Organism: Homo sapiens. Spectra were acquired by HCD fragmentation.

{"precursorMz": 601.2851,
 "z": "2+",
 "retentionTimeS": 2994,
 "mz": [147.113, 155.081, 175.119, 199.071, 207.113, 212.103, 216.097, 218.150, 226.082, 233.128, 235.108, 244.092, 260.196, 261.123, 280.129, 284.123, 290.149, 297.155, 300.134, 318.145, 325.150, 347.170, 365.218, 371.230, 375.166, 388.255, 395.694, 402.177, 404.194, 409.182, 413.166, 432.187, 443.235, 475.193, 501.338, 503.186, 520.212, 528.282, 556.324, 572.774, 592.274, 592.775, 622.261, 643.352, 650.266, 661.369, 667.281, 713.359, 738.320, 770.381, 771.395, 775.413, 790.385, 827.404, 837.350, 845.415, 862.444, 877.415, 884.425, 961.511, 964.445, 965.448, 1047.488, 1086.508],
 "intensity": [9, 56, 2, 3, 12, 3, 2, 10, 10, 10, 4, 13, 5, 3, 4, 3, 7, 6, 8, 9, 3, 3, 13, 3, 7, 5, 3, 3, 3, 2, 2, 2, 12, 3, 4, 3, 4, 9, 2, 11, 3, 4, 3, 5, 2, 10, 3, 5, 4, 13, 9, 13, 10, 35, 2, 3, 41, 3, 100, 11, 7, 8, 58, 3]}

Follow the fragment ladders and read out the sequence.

Precursor at m/z 601.2851 and 2+, hence neutral mass 1200.556 Da.

y ions: C-terminus first, starting mass water plus a proton (19.018):
y1 147.113: +128.095 = K
y2 218.150: +71.037 = A
y3 365.218: +147.068 = F
y4 528.282: +163.064 = Y
y6 713.359: +185.077 = perhaps A + N, or G + Q (order unknown)
y7 770.381: +57.022 = G
y8 827.404: +57.023 = G
y9 884.425: +57.021 = G
y10 1047.488: +163.063 = Y
Subtracting the last y ion from MH+: 154.07 = perhaps G + P (order unknown)

b series, read from the N-terminus, starting from a proton (1.007):
b2 155.081: +154.074 = perhaps G + P (order unknown)
b3 318.145: +163.064 = Y
b4 375.166: +57.021 = G
b5 432.187: +57.021 = G
b? 837.350: +405.163 = unidentified residues
Interval from the last b ion to the full peptide (MH+ less H2O): 346.20 = unidentified residues

Sequence with mass gaps: [154.074 Da]YGGG[185.077 Da]YFAK.

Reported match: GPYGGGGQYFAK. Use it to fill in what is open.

154.074 Da is GP, whose residues add up to 154.074.
185.077 Da is GQ, whose residues add up to 185.080.
Total: 1200.556 Da calculated, 1200.556 Da from the precursor.

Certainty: confident, 99%
Fragment annotation:
147.113	y1
218.150	y2
365.218	y3
528.282	y4
713.359	y6
770.381	y7
827.404	y8
884.425	y9
1047.488	y10
572.774	y11++
155.081	b2
318.145	b3
375.166	b4
432.187	b5
837.350	b9
300.134	b3-H2O
290.149	a3
347.170	a4
404.194	a5
592.274	precursor-H2O++
592.775	precursor-NH3++
233.128	internal PY-CO
261.123	internal PY